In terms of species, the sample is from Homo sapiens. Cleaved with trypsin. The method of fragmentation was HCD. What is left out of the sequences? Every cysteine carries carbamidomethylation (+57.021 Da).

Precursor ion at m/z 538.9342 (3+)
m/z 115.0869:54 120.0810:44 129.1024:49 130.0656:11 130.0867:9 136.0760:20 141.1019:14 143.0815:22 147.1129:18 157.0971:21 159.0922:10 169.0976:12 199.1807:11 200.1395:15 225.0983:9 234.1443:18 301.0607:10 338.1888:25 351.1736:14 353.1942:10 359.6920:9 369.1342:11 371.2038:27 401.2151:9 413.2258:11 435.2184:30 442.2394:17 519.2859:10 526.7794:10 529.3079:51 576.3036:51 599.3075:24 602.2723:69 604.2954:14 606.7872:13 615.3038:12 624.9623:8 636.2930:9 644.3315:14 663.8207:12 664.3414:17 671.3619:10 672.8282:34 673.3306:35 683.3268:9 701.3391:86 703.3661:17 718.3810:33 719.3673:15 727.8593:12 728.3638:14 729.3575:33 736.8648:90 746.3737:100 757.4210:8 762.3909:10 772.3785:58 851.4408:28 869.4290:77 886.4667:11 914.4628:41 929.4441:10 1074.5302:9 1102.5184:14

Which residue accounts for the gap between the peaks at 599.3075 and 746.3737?
A residue mass of 147.0684, that of phenylalanine (F), matches the observed gap of 147.0662.

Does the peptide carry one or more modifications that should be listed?
Yes, it is modified: carbamylation on the N-terminus.

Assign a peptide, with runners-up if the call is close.
[Carbamyl]-VGGRWFPAVCAHSK, very likely

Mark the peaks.
115.0869 -> a1 | 120.0810 -> immonium F | 129.1024 -> y1-H2O | 130.0867 -> y1-NH3 | 141.1019 -> internal-PA-CO | 143.0815 -> b1 | 147.1129 -> y1 | 159.0922 -> immonium W | 169.0976 -> internal-PA | 225.0983 -> internal-HS | 234.1443 -> y2 | 351.1736 -> y6²⁺ | 353.1942 -> y3-H2O | 369.1342 -> internal-CAH | 371.2038 -> y3 | 413.2258 -> b4 | 435.2184 -> y8²⁺ | 442.2394 -> y4 | 599.3075 -> b5 | 602.2723 -> y5 | 636.2930 -> internal-PAVCAH | 683.3268 -> y6-H2O | 701.3391 -> y6 | 718.3810 -> a6 | 727.8593 -> y13-H2O²⁺ | 728.3638 -> b6-H2O | 736.8648 -> y13²⁺ | 746.3737 -> b6 | 772.3785 -> y7 | 869.4290 -> y8 | 886.4667 -> a8 | 914.4628 -> b8